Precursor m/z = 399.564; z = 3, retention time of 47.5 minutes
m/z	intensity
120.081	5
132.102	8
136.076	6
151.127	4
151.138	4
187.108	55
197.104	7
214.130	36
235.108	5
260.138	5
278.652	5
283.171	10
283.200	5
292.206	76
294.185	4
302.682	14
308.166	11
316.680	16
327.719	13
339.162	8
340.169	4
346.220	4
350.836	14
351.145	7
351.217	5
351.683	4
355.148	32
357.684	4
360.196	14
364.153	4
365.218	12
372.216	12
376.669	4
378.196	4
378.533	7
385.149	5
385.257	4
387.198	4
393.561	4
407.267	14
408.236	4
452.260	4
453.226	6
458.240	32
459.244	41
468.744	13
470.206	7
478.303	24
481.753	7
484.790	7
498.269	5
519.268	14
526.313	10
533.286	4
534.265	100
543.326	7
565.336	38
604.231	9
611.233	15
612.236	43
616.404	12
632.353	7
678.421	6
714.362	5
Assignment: ARYQLSAIFK
Probability correct: 99%
Alternative assignments: none
Modified residues: none
Chemical formula: C56H89N15O14
Intensity explained: 22%
Source protein: Transformation/transcription domain-associated protein (TRRAP, Q9Y4A5)
Location: 460-469
Species: Homo sapiens
Observed mass: 1195.670 Da
Order taken from the database: A1-Q4, F9-K10
Assigned peaks:
ion	m/z
imm. F	120.081
imm. Y	136.076
b4++	260.138
y5++	283.171
y2	294.185
b5-NH3++	308.166
b5++	316.680
b6-NH3++	351.683
b6++	360.196
b7-NH3++	387.198
precursor-H2O+++	393.561
y3	407.267
b8++	452.260
y4	478.303
b4	519.268
y5	565.336
b5	632.353
y6	678.421

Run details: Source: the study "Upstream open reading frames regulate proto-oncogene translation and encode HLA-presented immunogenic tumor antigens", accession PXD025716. The sample was taken from Homo sapiens. Immunopeptidome study searching for HLA class I ligands derived from upstream open reading frames (uORFs) in malignant and benign tissues to find tumor-associated antigens. This deposit holds only benign CD34-enriched hematopoietic progenitor cells from five donors, each measured in 3 to 5 technical replicate injections. The sample: material: CD34-enriched hematopoietic progenitor cells from mobilized blood; clinical group: benign (no hematological malignancy); extract: HLA class I peptides (W6/32 immunoaffinity); method: nano-LC-MS/MS, Orbitrap Fusion Lumos, CID, positive. Was there a digestion step? No, the peptides were measured without protease treatment. Ion dissociation was performed by CID.